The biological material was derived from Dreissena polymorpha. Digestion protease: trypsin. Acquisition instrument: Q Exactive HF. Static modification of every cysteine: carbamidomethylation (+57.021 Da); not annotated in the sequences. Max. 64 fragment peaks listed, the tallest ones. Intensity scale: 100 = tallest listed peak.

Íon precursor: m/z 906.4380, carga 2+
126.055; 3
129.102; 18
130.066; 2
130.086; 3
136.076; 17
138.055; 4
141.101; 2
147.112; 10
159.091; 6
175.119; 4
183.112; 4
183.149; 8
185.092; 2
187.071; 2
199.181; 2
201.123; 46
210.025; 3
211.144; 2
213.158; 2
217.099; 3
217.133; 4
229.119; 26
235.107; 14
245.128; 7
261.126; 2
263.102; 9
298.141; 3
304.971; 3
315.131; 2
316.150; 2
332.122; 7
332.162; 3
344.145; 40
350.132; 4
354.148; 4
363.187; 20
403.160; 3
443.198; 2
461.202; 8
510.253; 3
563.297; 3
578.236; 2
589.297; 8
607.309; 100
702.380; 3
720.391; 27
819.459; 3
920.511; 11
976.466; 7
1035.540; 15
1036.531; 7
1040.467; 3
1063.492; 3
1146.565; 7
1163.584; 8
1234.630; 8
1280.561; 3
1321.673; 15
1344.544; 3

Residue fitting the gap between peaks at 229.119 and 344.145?
Gap: 115.026 | Match: aspartate (D) | Residue mass: 115.027

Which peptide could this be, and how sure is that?
DIDFSAQDTVLPFSEK
Posterior probability: 0.99
Next best: none in contention

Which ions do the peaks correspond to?
- y1 +K, 147.112
- y3 +SE, 363.187
- y4 +F, 510.253
- y5 +P, 607.309
- y6 +L, 720.391
- y7 +V, 819.459
- y8 +T, 920.511
- y9 +D, 1035.540
- y10 +Q, 1163.584
- y11 +A, 1234.630
- y12 +S, 1321.673
- b2 +DI, 229.119
- b3 +D, 344.145
- y1-H2O, 129.102
- y1-NH3, 130.086
- y5-H2O, 589.297
- y6-H2O, 702.380
- y10-NH3, 1146.565
- a2, 201.123
- a3, 316.150
- int. LP-CO, 183.149
- int. LP, 211.144
- int. VL, 213.158
- int. FS-H2O, 217.099
- int. PF-CO, 217.133
- int. FS, 235.107
- int. PF, 245.128
- int. DF, 263.102
- int. AQD, 315.131
- int. DFS-H2O, 332.122
- int. PFS, 332.162
- int. DFS, 350.132
- int. PFSE, 461.202

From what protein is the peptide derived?
Alpha-2-macroglobulin (DPMN_107739, A0A9D4K7I7), residues 1727 to 1742 (shared; other genes: 1).

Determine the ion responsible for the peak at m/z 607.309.
Peak m/z 607.309 -> y5: the last 5 residues (PFSEK), charge 1+.

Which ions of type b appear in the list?
b2 and b3.

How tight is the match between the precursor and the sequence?
Error -0.6 ppm vs. calculated m/z 906.4385.